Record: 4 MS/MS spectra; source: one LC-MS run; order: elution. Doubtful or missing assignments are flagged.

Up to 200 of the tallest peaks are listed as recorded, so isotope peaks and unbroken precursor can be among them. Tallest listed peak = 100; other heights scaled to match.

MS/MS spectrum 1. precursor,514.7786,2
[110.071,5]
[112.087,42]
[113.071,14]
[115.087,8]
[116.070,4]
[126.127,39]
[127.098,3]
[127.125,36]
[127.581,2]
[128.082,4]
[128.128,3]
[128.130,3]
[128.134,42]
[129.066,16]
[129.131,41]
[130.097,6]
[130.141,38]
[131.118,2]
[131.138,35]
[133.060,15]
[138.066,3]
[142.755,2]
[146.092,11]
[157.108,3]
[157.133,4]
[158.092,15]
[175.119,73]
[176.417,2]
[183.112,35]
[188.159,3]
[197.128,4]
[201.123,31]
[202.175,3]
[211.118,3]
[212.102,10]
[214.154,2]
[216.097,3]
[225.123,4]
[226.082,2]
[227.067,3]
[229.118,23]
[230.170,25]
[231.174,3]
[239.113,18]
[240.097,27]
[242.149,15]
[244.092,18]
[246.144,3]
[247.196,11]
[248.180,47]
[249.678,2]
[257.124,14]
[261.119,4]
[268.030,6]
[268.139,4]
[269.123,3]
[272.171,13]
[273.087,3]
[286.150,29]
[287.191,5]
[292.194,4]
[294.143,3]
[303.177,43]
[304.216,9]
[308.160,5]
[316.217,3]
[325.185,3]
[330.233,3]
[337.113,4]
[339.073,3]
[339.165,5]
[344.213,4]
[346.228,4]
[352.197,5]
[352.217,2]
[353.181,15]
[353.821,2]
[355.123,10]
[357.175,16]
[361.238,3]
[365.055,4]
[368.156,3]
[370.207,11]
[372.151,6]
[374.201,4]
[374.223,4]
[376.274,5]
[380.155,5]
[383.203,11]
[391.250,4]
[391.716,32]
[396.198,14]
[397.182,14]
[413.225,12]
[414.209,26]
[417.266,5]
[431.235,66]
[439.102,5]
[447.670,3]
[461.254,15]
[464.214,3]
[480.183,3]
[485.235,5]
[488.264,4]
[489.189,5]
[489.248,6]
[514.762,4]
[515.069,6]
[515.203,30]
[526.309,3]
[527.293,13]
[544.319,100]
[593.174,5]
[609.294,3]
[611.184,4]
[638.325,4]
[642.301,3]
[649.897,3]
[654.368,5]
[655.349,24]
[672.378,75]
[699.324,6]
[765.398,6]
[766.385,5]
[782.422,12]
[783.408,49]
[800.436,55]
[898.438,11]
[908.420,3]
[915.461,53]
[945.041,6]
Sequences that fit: {"LDQQLQQR": "99%"}
Calculated monoisotopic mass: 1027.5411 Da
Error: +1.5 ppm
Explained intensity: 61%
Bond coverage: 7 of 7
Identified fragments: y1 (175.119), y2 (303.177), y3 (431.235), y4 (544.319), y5 (672.378), y6 (800.436), y7 (915.461), b2 (229.118), b3 (357.175), b4 (485.235), y1-H2O (157.108), y1-NH3 (158.092), y2-NH3 (286.150), y3-H2O (413.225), y3-NH3 (414.209), y4-H2O (526.309), y4-NH3 (527.293), y5-NH3 (655.349), y6-NH3 (783.408), y7-NH3 (898.438), b3-H2O (339.165), a2 (201.123), int(QL-CO) (214.154), int(DQ-CO) (216.097), int(QL) (242.149), int(DQ) (244.092), int(QQ) (257.124), int(QQL) (370.207), int(DQQ) (372.151), Imm-R-NH3 (112.087), reporter (126.127), reporter (127.125), reporter (128.128), reporter (128.130), reporter (128.134), reporter (129.131), reporter (130.141), reporter (131.138)

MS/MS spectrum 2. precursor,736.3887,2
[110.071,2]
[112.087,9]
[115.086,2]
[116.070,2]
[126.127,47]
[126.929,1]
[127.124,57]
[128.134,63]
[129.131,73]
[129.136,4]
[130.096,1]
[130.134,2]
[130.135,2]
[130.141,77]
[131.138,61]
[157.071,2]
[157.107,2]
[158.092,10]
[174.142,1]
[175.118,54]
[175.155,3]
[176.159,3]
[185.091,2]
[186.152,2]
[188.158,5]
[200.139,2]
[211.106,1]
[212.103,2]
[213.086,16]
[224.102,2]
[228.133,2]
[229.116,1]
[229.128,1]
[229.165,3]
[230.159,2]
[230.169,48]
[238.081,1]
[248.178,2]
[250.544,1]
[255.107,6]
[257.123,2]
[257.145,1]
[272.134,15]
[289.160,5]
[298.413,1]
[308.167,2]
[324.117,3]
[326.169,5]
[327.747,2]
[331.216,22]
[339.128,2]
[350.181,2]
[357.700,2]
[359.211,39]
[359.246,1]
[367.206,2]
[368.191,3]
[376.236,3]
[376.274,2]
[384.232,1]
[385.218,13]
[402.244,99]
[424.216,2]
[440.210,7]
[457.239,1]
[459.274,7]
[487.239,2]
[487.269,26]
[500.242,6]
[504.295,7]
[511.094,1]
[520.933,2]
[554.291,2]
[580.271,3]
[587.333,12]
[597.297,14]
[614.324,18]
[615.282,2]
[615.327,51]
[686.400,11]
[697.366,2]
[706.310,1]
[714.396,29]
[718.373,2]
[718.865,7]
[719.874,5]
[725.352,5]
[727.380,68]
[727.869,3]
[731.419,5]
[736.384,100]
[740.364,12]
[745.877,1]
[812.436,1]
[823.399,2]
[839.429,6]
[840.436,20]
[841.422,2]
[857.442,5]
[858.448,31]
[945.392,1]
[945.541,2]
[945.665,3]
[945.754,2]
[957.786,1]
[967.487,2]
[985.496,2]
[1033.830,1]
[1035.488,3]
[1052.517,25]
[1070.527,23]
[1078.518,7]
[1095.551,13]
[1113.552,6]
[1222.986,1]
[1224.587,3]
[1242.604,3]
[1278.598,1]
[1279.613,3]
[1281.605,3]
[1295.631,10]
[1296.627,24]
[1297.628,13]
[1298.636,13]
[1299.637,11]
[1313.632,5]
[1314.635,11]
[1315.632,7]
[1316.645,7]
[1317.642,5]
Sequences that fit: no reliable match

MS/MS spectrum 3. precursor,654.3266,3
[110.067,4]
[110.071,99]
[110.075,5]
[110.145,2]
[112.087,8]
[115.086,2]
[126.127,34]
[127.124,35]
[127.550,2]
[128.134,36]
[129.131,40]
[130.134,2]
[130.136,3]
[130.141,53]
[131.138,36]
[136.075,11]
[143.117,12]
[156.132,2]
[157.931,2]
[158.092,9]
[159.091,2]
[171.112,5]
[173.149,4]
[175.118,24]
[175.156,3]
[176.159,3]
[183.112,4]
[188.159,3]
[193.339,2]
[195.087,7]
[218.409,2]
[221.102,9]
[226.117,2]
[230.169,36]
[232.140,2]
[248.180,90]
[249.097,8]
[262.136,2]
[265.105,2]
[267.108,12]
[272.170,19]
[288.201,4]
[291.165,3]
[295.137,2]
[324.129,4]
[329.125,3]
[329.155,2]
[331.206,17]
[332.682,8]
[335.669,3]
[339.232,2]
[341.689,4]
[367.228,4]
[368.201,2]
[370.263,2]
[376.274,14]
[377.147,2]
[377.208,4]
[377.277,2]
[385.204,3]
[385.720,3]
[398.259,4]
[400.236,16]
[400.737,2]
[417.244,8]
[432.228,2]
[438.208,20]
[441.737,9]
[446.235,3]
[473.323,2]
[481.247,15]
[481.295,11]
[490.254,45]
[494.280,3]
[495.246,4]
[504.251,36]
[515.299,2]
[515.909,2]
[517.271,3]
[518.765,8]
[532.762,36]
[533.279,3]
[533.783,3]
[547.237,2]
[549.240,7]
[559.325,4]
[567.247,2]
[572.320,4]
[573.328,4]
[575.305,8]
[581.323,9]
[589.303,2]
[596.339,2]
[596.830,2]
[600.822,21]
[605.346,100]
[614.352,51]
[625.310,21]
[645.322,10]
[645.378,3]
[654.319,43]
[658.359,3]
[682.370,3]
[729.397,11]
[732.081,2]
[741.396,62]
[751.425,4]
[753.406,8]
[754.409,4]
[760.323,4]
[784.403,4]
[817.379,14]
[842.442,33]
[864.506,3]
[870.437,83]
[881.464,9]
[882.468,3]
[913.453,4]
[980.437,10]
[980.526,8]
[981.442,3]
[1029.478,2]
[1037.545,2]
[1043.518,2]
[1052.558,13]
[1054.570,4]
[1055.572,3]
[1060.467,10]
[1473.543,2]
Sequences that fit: {"[TMT6plex]-HVDTAQVYGNEADVGR via the M+1 peak": "90%"}
Calculated monoisotopic mass: 1958.9649 Da
Explained intensity: 35%
Bond coverage: 12 of 15
Identified fragments: y1 (175.118), y2 (232.140), y3 (331.206), y4 (446.235), y5 (517.271), y8 (817.379), y9 (980.437), b1 (367.228), b3 (581.323), b3^2 (291.165), b4 (682.370), b4^2 (341.689), b5 (753.406), b5^2 (377.208), b6 (881.464), b7 (980.526), y1-NH3 (158.092), b4-H2O^2 (332.682), b5-H2O^2 (368.201), b6-H2O^2 (432.228), a1 (339.232), Imm-H (110.071), Imm-R-NH3 (112.087), Imm-Y (136.075), intact tag (230.169), reporter (126.127), reporter (127.124), reporter (128.134), reporter (129.131), reporter (130.134), reporter (130.136), reporter (130.141), reporter (131.138), b5 isotope (754.409), b6 isotope (882.468), y9 isotope (981.442)

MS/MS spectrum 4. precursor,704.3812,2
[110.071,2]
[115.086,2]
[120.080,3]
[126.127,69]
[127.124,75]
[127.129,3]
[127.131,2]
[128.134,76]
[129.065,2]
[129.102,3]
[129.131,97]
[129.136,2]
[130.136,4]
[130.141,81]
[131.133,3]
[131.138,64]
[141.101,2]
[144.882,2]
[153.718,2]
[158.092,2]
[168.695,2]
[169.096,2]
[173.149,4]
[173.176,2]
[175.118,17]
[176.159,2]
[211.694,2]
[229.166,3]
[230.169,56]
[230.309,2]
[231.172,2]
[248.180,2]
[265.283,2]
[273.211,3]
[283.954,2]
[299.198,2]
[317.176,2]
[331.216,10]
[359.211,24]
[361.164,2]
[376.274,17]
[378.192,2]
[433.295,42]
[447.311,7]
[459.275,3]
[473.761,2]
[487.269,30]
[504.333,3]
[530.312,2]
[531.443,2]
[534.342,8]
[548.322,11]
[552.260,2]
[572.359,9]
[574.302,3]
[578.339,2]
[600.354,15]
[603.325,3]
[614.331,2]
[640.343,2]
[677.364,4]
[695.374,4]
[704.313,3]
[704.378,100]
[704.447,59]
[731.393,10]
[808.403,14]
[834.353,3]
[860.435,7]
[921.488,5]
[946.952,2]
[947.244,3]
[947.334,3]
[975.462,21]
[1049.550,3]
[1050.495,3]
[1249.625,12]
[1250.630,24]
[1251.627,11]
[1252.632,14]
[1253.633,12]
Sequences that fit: {"[TMT6plex]-EQIMEN[Deamidated]GK[TMT6plex]": "99%"}
Calculated monoisotopic mass: 1406.7481 Da
Error: -0.2 ppm
Explained intensity: 77%
Bond coverage: 7 of 7
Identified fragments: y1 (376.274), y2 (433.295), y3 (548.322), y4 (677.364), y5 (808.403), y6 (921.488), y7 (1049.550), b1 (359.211), b2 (487.269), b3 (600.354), b4 (731.393), b5 (860.435), b6 (975.462), y3-H2O (530.312), a1 (331.216), a2 (459.275), a3 (572.359), precursor-H2O^2 (695.374), precursor^2 (704.378), intact tag (230.169), reporter (126.127), reporter (127.124), reporter (127.129), reporter (127.131), reporter (128.134), reporter (129.131), reporter (129.136), reporter (130.136), reporter (130.141), reporter (131.133), reporter (131.138), intact tag isotope (231.172)

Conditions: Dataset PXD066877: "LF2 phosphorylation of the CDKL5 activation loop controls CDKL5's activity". Taxonomy: Chlamydomonas reinhardtii. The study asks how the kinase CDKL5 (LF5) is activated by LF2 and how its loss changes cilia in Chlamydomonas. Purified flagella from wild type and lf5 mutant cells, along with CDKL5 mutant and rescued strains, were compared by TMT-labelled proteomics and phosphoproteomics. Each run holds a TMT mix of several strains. Recorded for this sample: method: TMT 6-plex, Q Exactive Plus. Peptides were generated by digestion with trypsin. MS/MS fragmentation: HCD.